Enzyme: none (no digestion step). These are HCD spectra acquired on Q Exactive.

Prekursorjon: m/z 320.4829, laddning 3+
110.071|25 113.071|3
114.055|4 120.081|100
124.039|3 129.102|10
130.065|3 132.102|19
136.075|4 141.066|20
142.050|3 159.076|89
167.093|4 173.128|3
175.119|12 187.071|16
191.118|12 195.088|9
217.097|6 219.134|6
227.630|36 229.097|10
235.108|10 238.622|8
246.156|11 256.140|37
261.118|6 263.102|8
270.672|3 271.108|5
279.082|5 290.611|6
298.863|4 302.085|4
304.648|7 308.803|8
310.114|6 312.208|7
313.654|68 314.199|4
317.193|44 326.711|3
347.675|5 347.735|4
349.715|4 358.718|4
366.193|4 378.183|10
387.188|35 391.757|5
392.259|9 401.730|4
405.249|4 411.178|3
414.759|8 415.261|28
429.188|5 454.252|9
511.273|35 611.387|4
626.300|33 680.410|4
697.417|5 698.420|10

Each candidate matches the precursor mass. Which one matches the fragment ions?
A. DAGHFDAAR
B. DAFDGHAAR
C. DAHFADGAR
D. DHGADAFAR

Chosen: B (DAFDGHAAR). Series b and y, matched ions: 5 for A, 11 for B, 4 for C and 3 for D.

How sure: high, 99%
Interpreted peaks: 110.071: imm(H), 120.081: imm(F), 159.076: a2, 167.093: int(GH-CO), 175.119: y1, 187.071: b2, 195.088: int(GH), 227.630: y4²⁺, 235.108: int(FD-CO), 246.156: y2, 256.140: y5²⁺, 263.102: int(FD), 304.648: y6-H2O²⁺, 310.114: int(DGH), 313.654: y6²⁺, 317.193: y3, 378.183: y7-H2O²⁺, 387.188: y7²⁺, 454.252: y4, 511.273: y5, 626.300: y6